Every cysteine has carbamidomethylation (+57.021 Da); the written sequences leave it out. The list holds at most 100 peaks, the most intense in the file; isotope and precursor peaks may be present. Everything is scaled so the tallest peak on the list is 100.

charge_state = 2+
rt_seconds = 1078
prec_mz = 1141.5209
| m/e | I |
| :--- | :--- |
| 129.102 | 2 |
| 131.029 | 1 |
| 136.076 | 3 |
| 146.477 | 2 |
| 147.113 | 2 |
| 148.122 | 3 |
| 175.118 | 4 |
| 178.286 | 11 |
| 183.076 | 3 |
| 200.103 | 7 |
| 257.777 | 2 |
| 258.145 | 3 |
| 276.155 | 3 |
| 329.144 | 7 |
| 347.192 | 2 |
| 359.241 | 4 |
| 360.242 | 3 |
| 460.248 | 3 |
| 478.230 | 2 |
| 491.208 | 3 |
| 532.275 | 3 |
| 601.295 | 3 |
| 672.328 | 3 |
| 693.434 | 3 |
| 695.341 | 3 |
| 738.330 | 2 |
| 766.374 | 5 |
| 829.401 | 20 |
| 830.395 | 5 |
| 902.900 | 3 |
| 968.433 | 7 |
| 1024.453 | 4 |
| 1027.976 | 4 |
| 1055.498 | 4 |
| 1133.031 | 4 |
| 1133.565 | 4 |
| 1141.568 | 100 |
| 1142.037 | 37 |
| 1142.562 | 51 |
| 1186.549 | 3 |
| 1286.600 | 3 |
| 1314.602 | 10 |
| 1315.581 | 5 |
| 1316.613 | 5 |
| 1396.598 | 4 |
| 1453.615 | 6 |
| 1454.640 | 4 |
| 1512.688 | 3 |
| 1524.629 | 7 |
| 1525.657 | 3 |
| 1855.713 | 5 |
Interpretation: LDTLRDDPEMQPTYEMAEK
Conf.: 0.99
Modifications: none | Theoretical neutral mass: 2281.0242 Da | Mass error: +1.3 ppm | Share of listed intensity explained: 20% | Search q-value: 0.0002 | Protein match: Radial spoke head protein 6 homolog A (Rsph6a, Q8CDR2) | Measured neutral mass: 2281.027 Da | Residues whose order the peaks leave open: L1-D7, P8-E9, P12-T13, Y14-E15
Interpreted peaks: y1-H2O at 129.102, imm(Y) at 136.076, y1 at 147.113, y2-H2O at 258.145, y2 at 276.155, y3 at 347.192, y4 at 478.230, PTYE internal at 491.208, b7 at 829.401, b15++ at 902.900, y8 at 968.433, b9 at 1055.498, b10 at 1186.549, a11 at 1286.600, b11 at 1314.602, y12 at 1453.615, b13 at 1512.688
Probable second peptide in the scan: AQEVSDEGADQEEEAYLRED [z=2] - b2 at 200.103, b3 at 329.144, y4 at 532.275, y6 at 766.374, y8 at 1024.453

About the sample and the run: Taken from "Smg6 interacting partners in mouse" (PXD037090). Sample: Mus musculus. The sample: material: chromatoid body from testis; genotype: Smg6 germ-cell conditional knockout (Ngn3-Cre); extract: DDX4 immunoprecipitation (chromatoid body isolation). For digestion, trypsin was used. Instrument = LTQ Orbitrap Elite; fragmentation = HCD.